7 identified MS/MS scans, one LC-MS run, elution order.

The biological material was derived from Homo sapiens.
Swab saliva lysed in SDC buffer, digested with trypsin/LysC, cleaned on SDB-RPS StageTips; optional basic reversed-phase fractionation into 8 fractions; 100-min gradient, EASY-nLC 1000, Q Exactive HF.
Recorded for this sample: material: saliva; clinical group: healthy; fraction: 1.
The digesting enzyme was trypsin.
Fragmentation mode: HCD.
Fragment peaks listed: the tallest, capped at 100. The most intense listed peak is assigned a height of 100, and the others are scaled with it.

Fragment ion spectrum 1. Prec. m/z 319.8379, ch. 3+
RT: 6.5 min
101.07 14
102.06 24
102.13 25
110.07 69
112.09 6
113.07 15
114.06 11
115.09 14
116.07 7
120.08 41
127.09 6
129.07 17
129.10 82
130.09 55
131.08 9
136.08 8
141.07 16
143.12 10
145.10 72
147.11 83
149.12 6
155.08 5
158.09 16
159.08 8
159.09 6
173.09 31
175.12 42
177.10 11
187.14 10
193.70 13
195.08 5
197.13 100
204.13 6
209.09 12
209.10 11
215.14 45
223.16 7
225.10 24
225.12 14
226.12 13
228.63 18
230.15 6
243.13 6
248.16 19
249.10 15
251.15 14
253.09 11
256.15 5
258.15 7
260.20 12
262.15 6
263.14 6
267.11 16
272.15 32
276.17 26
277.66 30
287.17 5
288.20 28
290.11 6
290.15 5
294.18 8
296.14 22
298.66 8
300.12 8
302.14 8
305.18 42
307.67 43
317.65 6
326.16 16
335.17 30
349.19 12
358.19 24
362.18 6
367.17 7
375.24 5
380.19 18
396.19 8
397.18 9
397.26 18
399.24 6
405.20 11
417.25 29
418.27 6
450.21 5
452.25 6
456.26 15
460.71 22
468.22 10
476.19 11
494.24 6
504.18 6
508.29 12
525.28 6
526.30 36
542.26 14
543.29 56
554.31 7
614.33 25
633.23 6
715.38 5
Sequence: ELTASHATK, probability 99%
Fragment annotation: 102.06: a1, 110.07: Imm-H, 116.07: y2-NH3^2, 129.10: y1-H2O, 130.09: y1-NH3, 147.11: y1, 215.14: a2, 225.12: b2-H2O, 228.63: y4^2, 230.15: y2-H2O, 243.13: b2, 248.16: y2, 263.14: y5-H2O^2, 272.15: y5^2, 296.14: internal-ASH, 298.66: y6-H2O^2, 307.67: y6^2, 349.19: y7-H2O^2, 358.19: y7^2, 367.17: internal-ASHA, 397.18: internal-TASH, 456.26: y4, 525.28: y5-H2O, 543.29: y5, 614.33: y6, 715.38: y7

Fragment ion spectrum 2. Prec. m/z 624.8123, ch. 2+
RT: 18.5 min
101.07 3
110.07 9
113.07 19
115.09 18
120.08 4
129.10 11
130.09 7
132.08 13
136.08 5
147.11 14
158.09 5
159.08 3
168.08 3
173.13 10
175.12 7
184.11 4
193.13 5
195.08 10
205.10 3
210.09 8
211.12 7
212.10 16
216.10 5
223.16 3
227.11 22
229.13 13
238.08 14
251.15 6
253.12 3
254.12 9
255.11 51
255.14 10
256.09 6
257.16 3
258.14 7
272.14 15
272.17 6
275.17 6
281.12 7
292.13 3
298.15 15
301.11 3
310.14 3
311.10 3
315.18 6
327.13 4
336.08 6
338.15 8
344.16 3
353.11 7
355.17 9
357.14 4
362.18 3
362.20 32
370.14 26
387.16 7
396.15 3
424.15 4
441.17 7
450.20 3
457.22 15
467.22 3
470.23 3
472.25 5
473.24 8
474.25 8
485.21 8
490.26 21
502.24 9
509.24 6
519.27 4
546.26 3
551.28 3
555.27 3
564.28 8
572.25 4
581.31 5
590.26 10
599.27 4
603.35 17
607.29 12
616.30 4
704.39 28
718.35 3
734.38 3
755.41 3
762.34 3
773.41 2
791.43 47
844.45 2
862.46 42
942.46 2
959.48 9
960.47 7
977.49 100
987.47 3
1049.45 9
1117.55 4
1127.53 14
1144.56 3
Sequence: NR[Deamidated]DASTLQSQK, probability 99%
Fragment annotation: 101.07: Imm-Q, 129.10: y1-H2O, 130.09: y1-NH3, 147.11: y1, 159.08: internal-AS, 216.10: internal-QS, 254.12: b2-H2O, 255.11: b2-NH3, 257.16: y2-H2O, 258.14: y2-NH3, 272.14: b2, 275.17: y2, 344.16: internal-R[Deamidated]DA, 362.20: y3, 370.14: b3-NH3, 387.16: b3, 441.17: b4-NH3, 472.25: y4-H2O, 473.24: y4-NH3, 490.26: y4, 603.35: y5, 616.30: precursor-NH3^2, 704.39: y6, 773.41: y7-H2O, 791.43: y7, 844.45: y8-H2O, 862.46: y8, 959.48: y9-H2O, 960.47: y9-NH3, 977.49: y9, 1117.55: y10-NH3

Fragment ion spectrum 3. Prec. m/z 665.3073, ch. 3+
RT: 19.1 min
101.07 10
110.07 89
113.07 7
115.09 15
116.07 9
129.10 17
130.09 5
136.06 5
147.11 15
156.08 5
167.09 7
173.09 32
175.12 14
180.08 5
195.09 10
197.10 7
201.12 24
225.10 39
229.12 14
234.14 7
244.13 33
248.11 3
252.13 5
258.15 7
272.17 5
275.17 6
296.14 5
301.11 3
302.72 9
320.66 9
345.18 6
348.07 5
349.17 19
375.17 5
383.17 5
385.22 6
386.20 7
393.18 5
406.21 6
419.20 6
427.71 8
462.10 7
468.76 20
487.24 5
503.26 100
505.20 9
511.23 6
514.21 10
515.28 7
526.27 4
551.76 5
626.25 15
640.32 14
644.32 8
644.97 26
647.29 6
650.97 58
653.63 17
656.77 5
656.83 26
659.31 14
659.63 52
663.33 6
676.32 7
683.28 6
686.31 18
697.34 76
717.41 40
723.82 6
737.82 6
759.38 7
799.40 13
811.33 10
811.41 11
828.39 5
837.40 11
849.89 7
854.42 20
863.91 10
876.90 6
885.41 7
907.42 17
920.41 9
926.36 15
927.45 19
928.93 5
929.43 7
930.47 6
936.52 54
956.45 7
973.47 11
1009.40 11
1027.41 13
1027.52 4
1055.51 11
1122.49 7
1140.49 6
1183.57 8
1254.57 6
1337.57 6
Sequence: HSASQDGQDTIR[Deamidated]GHPGSSR, probability 99%
Fragment annotation: 101.07: Imm-Q, 110.07: Imm-H, 167.09: internal-GH-CO, 175.12: y1, 195.09: internal-GH, 197.10: a2, 225.10: b2, 252.13: y5^2, 296.14: b3, 301.11: internal-QDG, 320.66: y6^2, 349.17: y7^2, 383.17: b4, 406.21: y4, 419.20: y8-NH3^2, 427.71: y8^2, 503.26: y5, 505.20: b10-H2O^2, 511.23: b5, 514.21: b10^2, 526.27: y10-NH3^2, 626.25: b6, 640.32: y6, 659.31: precursor-H2O^3, 659.63: precursor-NH3^3, 676.32: y13-NH3^2, 683.28: b7, 697.34: y7, 737.82: b14-NH3^2, 811.33: b8, 837.40: y8-NH3, 849.89: y16^2, 854.42: y8, 876.90: y17-NH3^2, 885.41: y17^2, 920.41: y18-NH3^2, 926.36: b9, 928.93: y18^2, 929.43: y18^2+i, 1009.40: b10-H2O, 1027.41: b10, 1122.49: b11-H2O, 1140.49: b11, 1183.57: y11, 1337.57: b13-NH3

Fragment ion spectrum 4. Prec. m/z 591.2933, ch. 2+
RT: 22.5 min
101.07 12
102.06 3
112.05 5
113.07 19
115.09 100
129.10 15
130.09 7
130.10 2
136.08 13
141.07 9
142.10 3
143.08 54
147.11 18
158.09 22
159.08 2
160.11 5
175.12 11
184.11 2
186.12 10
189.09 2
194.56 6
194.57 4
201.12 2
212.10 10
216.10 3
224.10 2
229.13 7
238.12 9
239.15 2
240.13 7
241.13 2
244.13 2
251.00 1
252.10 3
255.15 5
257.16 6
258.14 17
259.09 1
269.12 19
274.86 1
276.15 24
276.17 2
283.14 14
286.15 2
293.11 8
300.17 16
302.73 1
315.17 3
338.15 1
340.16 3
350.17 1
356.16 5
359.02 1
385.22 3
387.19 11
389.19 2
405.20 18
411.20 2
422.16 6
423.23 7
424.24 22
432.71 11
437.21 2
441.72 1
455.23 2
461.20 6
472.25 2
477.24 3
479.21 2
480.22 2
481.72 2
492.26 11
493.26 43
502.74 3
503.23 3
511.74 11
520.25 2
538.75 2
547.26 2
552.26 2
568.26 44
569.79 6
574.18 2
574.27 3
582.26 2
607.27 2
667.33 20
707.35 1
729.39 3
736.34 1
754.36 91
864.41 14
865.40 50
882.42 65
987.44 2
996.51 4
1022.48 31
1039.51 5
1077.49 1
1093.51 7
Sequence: AAR[Deamidated]QSVYEEK, probability 99%
Fragment annotation: 101.07: Imm-Q, 102.06: Imm-E, 115.09: a2, 129.10: y1-H2O, 130.09: y1-NH3, 136.08: Imm-Y, 143.08: b2, 147.11: y1, 216.10: internal-QS, 229.13: internal-AR[Deamidated], 258.14: y2-H2O, 259.09: internal-EE, 276.15: y2, 283.14: b3-NH3, 286.15: internal-R[Deamidated]Q, 293.11: internal-YE, 300.17: b3, 315.17: internal-QSV, 350.17: internal-SVY, 387.19: y3-H2O, 405.20: y3, 411.20: b4-NH3, 422.16: internal-YEE, 432.71: y7-H2O^2, 441.72: y7^2, 472.25: internal-R[Deamidated]QSV, 479.21: internal-SVYE, 511.74: y8-NH3^2, 520.25: y8^2, 547.26: y9-NH3^2, 568.26: y4, 667.33: y5, 754.36: y6, 864.41: y7-H2O, 865.40: y7-NH3, 882.42: y7, 1022.48: y8-NH3, 1039.51: y8, 1093.51: y9-NH3

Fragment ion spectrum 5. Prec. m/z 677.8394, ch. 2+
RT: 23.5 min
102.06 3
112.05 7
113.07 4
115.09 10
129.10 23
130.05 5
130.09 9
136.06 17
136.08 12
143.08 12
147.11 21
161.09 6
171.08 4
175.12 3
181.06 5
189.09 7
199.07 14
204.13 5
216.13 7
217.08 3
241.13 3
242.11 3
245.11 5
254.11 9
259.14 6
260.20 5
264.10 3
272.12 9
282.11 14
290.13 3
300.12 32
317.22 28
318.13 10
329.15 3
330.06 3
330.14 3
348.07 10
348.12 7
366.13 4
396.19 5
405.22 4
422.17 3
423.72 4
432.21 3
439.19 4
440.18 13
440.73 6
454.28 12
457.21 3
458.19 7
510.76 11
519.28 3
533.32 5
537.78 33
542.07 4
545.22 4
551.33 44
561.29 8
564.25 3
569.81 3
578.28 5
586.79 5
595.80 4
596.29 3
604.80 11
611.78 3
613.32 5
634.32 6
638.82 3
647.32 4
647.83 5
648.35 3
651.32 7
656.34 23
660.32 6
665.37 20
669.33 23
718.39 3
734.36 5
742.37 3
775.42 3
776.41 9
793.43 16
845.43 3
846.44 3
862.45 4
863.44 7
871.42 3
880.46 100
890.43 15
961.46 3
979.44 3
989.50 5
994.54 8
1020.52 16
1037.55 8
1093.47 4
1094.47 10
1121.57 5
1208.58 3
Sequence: [Carbamyl]-SSTRSQNPHGLK, probability 90%
Fragment annotation: 129.10: y1-H2O, 130.09: y1-NH3, 147.11: y1, 260.20: y2, 317.22: y3, 330.14: internal-SQN, 405.22: internal-PHGL, 440.73: y8^2, 454.28: y4, 551.33: y5, 648.35: y6-NH3, 665.37: y6, 669.33: precursor-NH3^2, 776.41: y7-NH3, 793.43: y7, 862.45: y8-H2O, 863.44: y8-NH3, 880.46: y8, 1208.58: b11

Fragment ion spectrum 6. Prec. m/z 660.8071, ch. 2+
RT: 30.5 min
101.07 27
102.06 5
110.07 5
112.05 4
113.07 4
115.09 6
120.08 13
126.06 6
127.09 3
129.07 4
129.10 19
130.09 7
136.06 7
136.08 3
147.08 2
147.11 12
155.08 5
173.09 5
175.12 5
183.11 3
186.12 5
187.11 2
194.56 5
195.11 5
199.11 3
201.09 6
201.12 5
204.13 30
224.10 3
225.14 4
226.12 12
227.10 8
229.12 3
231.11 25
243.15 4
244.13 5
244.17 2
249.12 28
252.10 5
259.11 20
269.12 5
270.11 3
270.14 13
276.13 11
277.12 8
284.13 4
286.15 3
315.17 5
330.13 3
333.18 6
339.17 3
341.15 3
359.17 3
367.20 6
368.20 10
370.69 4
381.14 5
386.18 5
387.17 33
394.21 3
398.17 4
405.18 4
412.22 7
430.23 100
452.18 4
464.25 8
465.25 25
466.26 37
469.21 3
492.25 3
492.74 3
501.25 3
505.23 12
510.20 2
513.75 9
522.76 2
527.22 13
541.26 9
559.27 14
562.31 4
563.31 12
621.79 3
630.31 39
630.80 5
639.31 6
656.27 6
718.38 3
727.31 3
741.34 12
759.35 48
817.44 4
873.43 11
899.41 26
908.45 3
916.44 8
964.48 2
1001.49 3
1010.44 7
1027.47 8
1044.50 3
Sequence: EFQR[Deamidated]EAEPEGK, probability 99%
Fragment annotation: 101.07: Imm-Q, 102.06: a1, 120.08: Imm-F, 129.10: y1-H2O, 130.09: y1-NH3, 147.11: y1, 173.09: internal-EA-CO, 186.12: y2-H2O, 187.11: y2-NH3, 199.11: internal-EP-CO, 201.09: internal-EA, 204.13: y2, 227.10: internal-EP, 249.12: a2, 259.11: b2-H2O, 276.13: internal-FQ, 277.12: b2, 284.13: internal-PEG, 286.15: internal-QR[Deamidated], 315.17: y3-H2O, 330.13: internal-EAE, 333.18: y3, 387.17: b3-H2O, 405.18: b3, 412.22: y4-H2O, 430.23: y4, 513.75: y9-H2O^2, 522.76: y9^2, 541.26: y5-H2O, 559.27: y5, 630.31: y6, 741.34: y7-H2O, 759.35: y7, 899.41: y8-NH3, 916.44: y8, 1027.47: y9-NH3, 1044.50: y9

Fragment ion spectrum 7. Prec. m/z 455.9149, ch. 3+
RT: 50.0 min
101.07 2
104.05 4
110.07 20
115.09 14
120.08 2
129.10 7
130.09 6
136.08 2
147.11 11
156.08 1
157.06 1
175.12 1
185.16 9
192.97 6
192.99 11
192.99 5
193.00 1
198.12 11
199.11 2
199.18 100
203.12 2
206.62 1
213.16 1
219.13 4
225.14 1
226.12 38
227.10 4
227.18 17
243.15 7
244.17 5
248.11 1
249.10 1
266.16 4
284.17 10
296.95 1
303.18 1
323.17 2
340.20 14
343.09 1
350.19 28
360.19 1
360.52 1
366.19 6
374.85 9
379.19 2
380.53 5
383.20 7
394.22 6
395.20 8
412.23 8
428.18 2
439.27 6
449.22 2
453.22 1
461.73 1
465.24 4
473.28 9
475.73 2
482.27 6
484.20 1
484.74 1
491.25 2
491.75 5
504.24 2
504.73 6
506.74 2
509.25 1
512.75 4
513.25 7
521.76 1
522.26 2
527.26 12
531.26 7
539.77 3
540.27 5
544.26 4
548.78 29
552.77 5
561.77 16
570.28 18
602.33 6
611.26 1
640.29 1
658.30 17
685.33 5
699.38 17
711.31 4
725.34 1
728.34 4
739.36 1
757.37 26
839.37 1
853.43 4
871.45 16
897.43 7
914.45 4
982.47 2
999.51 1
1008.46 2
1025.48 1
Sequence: LIPQR[Deamidated]VMDQHK, probability 90%; or LIPQ[Deamidated]RVMDQHK, probability 10%
The doubt is over which residue is modified.
Fragment annotation for the leading candidate: 101.07: Imm-Q, 104.05: Imm-M, 110.07: Imm-H, 129.10: y1-H2O, 130.09: y1-NH3, 147.11: y1, 198.12: internal-PQ-CO, 199.18: a2, 206.62: y3^2, 226.12: internal-PQ, 227.18: b2, 266.16: y2-H2O, 284.17: y2, 379.19: y6^2, 380.53: y9^3, 383.20: internal-PQR[Deamidated], 394.22: y3-H2O, 395.20: y3-NH3, 412.23: y3, 449.22: y7-NH3^2, 482.27: internal-PQR[Deamidated]V, 509.25: y4-H2O, 512.75: y8-H2O^2, 513.25: y8-NH3^2, 521.76: y8^2, 522.26: y8^2+i, 527.26: y4, 561.77: y9-NH3^2, 570.28: y9^2, 640.29: y5-H2O, 658.30: y5, 728.34: internal-PQR[Deamidated]VMD, 739.36: y6-H2O, 757.37: y6, 897.43: y7-NH3, 914.45: y7, 1025.48: y8-NH3